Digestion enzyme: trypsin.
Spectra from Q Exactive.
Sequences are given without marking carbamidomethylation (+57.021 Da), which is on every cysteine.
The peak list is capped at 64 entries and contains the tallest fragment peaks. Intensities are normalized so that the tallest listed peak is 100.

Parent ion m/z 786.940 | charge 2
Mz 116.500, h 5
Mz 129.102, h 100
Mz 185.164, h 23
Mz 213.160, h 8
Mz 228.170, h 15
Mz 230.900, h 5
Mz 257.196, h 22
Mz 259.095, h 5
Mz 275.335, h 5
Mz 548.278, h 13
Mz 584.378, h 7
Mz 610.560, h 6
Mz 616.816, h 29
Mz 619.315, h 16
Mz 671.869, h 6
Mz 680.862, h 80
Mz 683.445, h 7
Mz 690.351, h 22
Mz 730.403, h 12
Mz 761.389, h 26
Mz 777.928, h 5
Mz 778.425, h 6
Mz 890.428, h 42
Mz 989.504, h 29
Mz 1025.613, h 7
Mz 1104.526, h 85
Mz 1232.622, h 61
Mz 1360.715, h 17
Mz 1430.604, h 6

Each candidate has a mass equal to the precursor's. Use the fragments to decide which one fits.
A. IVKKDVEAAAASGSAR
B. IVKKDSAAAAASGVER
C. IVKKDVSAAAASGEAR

The peptide is IVKKDVEAAAASGSAR (A).

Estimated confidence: confident, 99%
Annotated peaks: 548.278 y(6), 619.315 y(7), 690.351 y(8), 761.389 y(9), 890.428 y(10), 989.504 y(11), 1104.526 y(12), 1232.622 y(13), 616.816 y(13)++, 1360.715 y(14), 680.862 y(14)++, 730.403 y(15)++, 213.160 b(2), 584.378 b(5), 683.445 b(6), 185.164 a(2), 777.928 p-H2O++, 778.425 p-NH3++, 228.170 int VK, 257.196 int KK